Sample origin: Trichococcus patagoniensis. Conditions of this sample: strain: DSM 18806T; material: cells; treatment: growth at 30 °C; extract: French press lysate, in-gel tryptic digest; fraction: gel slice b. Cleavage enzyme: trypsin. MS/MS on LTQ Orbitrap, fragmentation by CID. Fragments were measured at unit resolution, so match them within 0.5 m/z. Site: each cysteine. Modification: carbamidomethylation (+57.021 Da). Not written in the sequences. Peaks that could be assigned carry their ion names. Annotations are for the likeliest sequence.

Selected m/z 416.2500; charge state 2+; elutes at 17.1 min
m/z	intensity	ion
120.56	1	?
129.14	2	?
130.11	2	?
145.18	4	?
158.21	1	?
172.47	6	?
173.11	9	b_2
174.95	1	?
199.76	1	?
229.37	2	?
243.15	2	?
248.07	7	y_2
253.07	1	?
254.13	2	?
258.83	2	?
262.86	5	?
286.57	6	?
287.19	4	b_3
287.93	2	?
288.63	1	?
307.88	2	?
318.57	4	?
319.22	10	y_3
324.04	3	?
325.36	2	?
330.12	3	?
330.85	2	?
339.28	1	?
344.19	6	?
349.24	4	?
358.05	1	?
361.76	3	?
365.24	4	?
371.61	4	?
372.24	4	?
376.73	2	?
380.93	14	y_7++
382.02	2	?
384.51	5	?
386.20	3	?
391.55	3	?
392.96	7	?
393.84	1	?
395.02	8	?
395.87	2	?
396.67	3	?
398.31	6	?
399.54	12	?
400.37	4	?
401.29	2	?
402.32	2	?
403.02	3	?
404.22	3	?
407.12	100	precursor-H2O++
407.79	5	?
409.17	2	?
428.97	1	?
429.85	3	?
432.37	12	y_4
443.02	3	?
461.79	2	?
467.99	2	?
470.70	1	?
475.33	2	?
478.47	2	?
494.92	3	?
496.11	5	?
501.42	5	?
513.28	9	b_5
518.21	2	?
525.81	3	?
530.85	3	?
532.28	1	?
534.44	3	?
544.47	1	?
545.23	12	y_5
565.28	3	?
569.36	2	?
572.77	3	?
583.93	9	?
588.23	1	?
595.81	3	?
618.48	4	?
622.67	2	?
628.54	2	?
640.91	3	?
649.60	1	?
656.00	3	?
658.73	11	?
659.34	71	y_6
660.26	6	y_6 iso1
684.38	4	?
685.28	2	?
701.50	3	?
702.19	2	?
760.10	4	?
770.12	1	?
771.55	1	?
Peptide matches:
1. ATNILATK, probability 99%
Theoretical neutral mass: 830.4862 Da | Share of listed intensity explained: 49% | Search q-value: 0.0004 | Source protein: UDP-N-acetylmuramoylalanine--D-glutamate ligase (murD, A0A2T5IR27) | Measured neutral mass: 830.485 Da | Residues whose order the peaks leave open: T7-K8